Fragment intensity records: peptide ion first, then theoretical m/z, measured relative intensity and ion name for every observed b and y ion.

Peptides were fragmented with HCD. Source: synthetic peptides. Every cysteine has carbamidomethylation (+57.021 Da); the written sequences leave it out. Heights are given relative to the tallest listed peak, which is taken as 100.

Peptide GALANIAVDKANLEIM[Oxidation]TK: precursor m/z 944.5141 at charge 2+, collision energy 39
129.066   5.0 (b(2))
147.113   16.0 (y(1))
242.150   100.0 (b(3))
248.160   34.0 (y(2))
313.187   36.0 (b(4))
395.196   33.0 (y(3))
427.230   19.0 (b(5))
508.280   18.0 (y(4))
532.294   3.0 (y(9)++)
540.314   12.0 (b(6))
611.351   5.0 (b(7))
637.323   12.0 (y(5))
750.407   8.0 (y(6))
864.450   8.0 (y(7))
935.487   8.0 (y(8))
1024.579   4.0 (b(11))
1063.582   5.0 (y(9))
1138.621   4.0 (b(12))
1178.609   6.0 (y(10))
1277.677   3.0 (y(11))
1348.714   4.0 (y(12))

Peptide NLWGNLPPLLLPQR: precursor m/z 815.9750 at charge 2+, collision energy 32
175.119   2.0 (y(1))
228.134   10.0 (b(2))
400.230   22.0 (y(3))
414.214   11.0 (b(3))
418.771   2.0 (y(7)++)
467.298   14.0 (y(8)++)
471.235   9.0 (b(4))
513.314   9.0 (y(4))
585.278   3.0 (b(5))
626.398   4.0 (y(5))
698.362   9.0 (b(6))
739.482   1.0 (y(6))
836.535   9.0 (y(7))
933.588   100.0 (y(8))
1046.672   7.0 (y(9))
1160.715   5.0 (y(10))
1217.736   20.0 (y(11))
1403.816   5.0 (y(12))

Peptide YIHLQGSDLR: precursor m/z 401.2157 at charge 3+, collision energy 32
175.119   18.0 (y(1))
288.203   100.0 (y(2))
403.230   18.0 (y(3))
414.214   33.0 (b(3))
463.246   11.0 (y(8)++)
490.262   7.0 (y(4))
519.788   3.0 (y(9)++)
527.298   5.0 (b(4))
547.283   29.0 (y(5))
675.342   15.0 (y(6))
788.426   30.0 (y(7))

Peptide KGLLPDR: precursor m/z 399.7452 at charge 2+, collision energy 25
175.119   17.0 (y(1))
186.124   3.0 (b(2))
299.208   4.0 (b(3))
387.199   34.0 (y(3))
412.292   11.0 (b(4))
500.283   18.0 (y(4))
613.367   18.0 (y(5))
624.372   7.0 (b(6))
670.388   100.0 (y(6))

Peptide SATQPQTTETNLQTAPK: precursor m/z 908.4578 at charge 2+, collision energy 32
147.113   1.0 (y(1))
159.076   25.0 (b(2))
244.166   34.0 (y(2))
260.124   16.0 (b(3))
315.203   12.0 (y(3))
388.183   10.0 (b(4))
416.250   11.0 (y(4))
485.235   2.0 (b(5))
544.309   6.0 (y(5))
613.294   2.0 (b(6))
666.344   2.0 (y(12)++)
714.342   1.0 (b(7))
714.870   100.0 (y(13)++)
778.899   1.0 (y(14)++)
872.484   19.0 (y(8))
1001.526   19.0 (y(9))
1102.574   26.0 (y(10))
1203.622   43.0 (y(11))
1331.680   7.0 (y(12))
1428.733   88.0 (y(13))

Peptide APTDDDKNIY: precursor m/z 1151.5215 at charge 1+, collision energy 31
169.097   20.0 (b(2))
270.145   12.0 (b(3))
385.172   23.0 (b(4))
409.208   2.0 (y(3))
500.199   38.0 (b(5))
537.303   32.0 (y(4))
615.226   72.0 (b(6))
652.330   11.0 (y(5))
743.321   100.0 (b(7))
767.357   7.0 (y(6))
857.364   92.0 (b(8))
882.384   8.0 (y(7))
970.448   96.0 (b(9))
983.432   3.0 (y(8))
1080.484   8.0 (y(9))

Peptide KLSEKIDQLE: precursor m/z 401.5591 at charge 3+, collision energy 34
148.060   100.0 (y(1))
242.186   10.0 (b(2))
261.145   7.0 (y(2))
329.218   4.0 (b(3))
350.224   2.0 (b(6)++)
407.737   15.0 (b(7)++)
458.261   17.0 (b(4))
471.766   4.0 (b(8)++)
528.308   2.0 (b(9)++)
586.356   6.0 (b(5))
699.440   5.0 (b(6))
814.467   4.0 (b(7))
942.525   2.0 (b(8))

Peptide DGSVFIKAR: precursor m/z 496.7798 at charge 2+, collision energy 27
173.056   10.0 (b(2))
175.119   10.0 (y(1))
246.156   16.0 (y(2))
260.088   57.0 (b(3))
317.705   28.0 (y(5)++)
359.156   15.0 (b(4))
367.240   39.0 (y(6)++)
374.251   39.0 (y(3))
410.756   33.0 (y(7)++)
439.266   83.0 (y(8)++)
487.335   55.0 (y(4))
506.225   11.0 (b(5))
619.309   2.0 (b(6))
634.404   100.0 (y(5))
733.472   17.0 (y(6))
818.441   2.0 (b(8))
820.504   5.0 (y(7))

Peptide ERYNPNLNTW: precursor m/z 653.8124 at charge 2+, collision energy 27
205.097   54.0 (y(1))
286.151   7.0 (b(2))
306.145   66.0 (y(2))
387.680   16.0 (b(6)++)
420.188   9.0 (y(3))
444.222   14.0 (b(7)++)
449.214   4.0 (b(3))
501.244   6.0 (b(8)++)
533.272   3.0 (y(4))
551.767   48.0 (b(9)++)
563.257   76.0 (b(4))
660.310   6.0 (b(5))
744.367   16.0 (y(6))
774.353   54.0 (b(6))
887.437   100.0 (b(7))
1001.480   99.0 (b(8))
1102.528   64.0 (b(9))

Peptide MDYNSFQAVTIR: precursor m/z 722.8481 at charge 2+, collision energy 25
175.119   17.0 (y(1))
247.075   55.0 (b(2))
288.203   15.0 (y(2))
389.251   99.0 (y(3))
410.138   31.0 (b(3))
488.319   36.0 (y(4))
518.283   2.0 (y(9)++)
524.181   18.0 (b(4))
559.356   64.0 (y(5))
599.814   21.0 (y(10)++)
611.213   18.0 (b(5))
687.415   86.0 (y(6))
758.281   7.0 (b(6))
834.483   82.0 (y(7))
886.340   7.0 (b(7))
921.515   100.0 (y(8))
957.377   10.0 (b(8))
1035.558   74.0 (y(9))
1056.446   8.0 (b(9))
1198.621   27.0 (y(10))
1270.577   2.0 (b(11))
1313.648   17.0 (y(11))

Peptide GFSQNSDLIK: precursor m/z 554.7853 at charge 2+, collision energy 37
147.113   100.0 (y(1))
205.097   94.0 (b(2))
260.197   53.0 (y(2))
292.129   14.0 (b(3))
373.281   42.0 (y(3))
409.224   2.0 (y(7)++)
488.308   20.0 (y(4))
575.340   38.0 (y(5))
689.383   80.0 (y(6))
817.441   12.0 (y(7))
904.473   61.0 (y(8))

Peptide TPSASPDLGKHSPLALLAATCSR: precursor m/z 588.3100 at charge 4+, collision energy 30
175.119   3.0 (y(1))
199.108   11.0 (b(2))
262.118   3.0 (y(4)++)
262.151   2.0 (y(2))
286.140   2.0 (b(3))
297.637   2.0 (y(5)++)
357.177   7.0 (b(4))
389.697   2.0 (y(7)++)
422.182   14.0 (y(3))
444.209   9.0 (b(5))
463.577   2.0 (b(14)+++)
487.256   10.0 (b(15)+++)
523.229   43.0 (y(4))
524.951   18.0 (b(16)+++)
562.646   4.0 (b(17)+++)
589.794   2.0 (b(12)++)
594.266   72.0 (y(5))
656.289   10.0 (b(7))
665.304   100.0 (y(6))
694.862   6.0 (b(14)++)
730.381   34.0 (b(15)++)
778.388   30.0 (y(7))
786.923   46.0 (b(16)++)
891.472   6.0 (y(8))

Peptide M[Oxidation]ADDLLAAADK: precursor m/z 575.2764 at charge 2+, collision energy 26
147.113   9.0 (y(1))
219.080   59.0 (b(2))
262.140   22.0 (y(2))
333.177   29.0 (y(3))
334.107   19.0 (b(3))
404.214   39.0 (y(4))
449.134   21.0 (b(4))
475.251   65.0 (y(5))
562.218   18.0 (b(5))
588.335   62.0 (y(6))
675.302   9.0 (b(6))
701.419   25.0 (y(7))
746.339   8.0 (b(7))
816.446   41.0 (y(8))
888.413   3.0 (b(9))
931.473   100.0 (y(9))
1002.510   31.0 (y(10))

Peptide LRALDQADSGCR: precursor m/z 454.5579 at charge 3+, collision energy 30
175.119   11.0 (y(1))
240.105   2.0 (y(4)++)
270.192   5.0 (b(2))
285.174   12.0 (b(5)++)
297.619   1.0 (y(5)++)
335.150   6.0 (y(2))
341.230   7.0 (b(3))
349.203   10.0 (b(6)++)
392.171   32.0 (y(3))
454.314   26.0 (b(4))
479.203   89.0 (y(4))
569.341   63.0 (b(5))
594.230   100.0 (y(5))
665.267   31.0 (y(6))
697.399   49.0 (b(6))
768.436   7.0 (b(7))
883.463   2.0 (b(8))